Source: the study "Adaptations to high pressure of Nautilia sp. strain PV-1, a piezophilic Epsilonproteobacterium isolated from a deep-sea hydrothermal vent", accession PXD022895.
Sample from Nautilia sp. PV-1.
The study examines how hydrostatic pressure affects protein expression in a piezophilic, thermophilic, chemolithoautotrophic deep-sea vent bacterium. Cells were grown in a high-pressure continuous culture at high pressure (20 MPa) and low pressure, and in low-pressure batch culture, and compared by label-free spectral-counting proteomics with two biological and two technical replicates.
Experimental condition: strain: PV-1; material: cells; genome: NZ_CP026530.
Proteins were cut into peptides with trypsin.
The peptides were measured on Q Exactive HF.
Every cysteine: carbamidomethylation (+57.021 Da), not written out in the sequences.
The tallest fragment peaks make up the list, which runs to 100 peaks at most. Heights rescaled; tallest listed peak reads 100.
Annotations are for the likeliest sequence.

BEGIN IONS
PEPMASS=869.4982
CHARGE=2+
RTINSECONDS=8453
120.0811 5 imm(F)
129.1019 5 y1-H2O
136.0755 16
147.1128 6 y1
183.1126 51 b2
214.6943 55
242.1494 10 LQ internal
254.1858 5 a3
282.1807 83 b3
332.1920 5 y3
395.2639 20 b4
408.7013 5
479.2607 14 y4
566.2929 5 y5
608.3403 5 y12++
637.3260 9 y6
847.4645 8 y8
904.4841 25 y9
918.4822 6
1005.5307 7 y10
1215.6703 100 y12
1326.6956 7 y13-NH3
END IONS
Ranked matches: {"(+26)-VGVLQPLTGPIASFGQK": "85%"}
Calculated monoisotopic mass: 1736.9825 Da; Error: -0.4 ppm; Intensity explained: 82%; Backbone bonds with an ion: 12 of 16; Observed mass: 1736.982 Da; Order not shown by the fragments: V1-G2, P6-L7, P10-I11, G15-Q16